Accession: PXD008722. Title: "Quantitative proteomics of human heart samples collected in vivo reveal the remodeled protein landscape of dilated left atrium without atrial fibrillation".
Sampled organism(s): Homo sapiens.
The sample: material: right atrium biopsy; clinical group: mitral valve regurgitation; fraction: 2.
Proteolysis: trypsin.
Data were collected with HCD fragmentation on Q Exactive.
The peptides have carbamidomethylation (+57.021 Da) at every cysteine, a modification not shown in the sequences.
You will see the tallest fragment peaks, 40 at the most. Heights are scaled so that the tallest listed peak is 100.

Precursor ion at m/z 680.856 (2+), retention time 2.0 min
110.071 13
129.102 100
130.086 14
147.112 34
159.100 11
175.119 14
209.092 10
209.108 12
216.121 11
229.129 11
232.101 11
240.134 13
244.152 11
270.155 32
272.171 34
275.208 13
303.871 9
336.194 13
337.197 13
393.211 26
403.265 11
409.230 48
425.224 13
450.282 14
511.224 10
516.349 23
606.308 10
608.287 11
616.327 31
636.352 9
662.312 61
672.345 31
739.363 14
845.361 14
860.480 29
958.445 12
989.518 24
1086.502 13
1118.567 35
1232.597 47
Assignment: KNEESQEIQKK
Estimated confidence: confident, 99%
Modifications: none
Matched intensity: 46%
Cleavages seen: 8 of 10
Protein match: Rho-associated protein kinase 2 (ROCK2, O75116)
Residues: 438-448
Protein's organism: Homo sapiens
Observed mass: 1359.697 Da
Ions assigned: y1-H2O+ at 129.102, y1-NH3+ at 130.086, y1+ at 147.112, y2+ at 275.208, y3+ at 403.265, y4+ at 516.349, p-NH3++ at 672.345, b7+ at 845.361, y7+ at 860.480, b8+ at 958.445, y8+ at 989.518, b9+ at 1086.502, y9+ at 1118.567, y10+ at 1232.597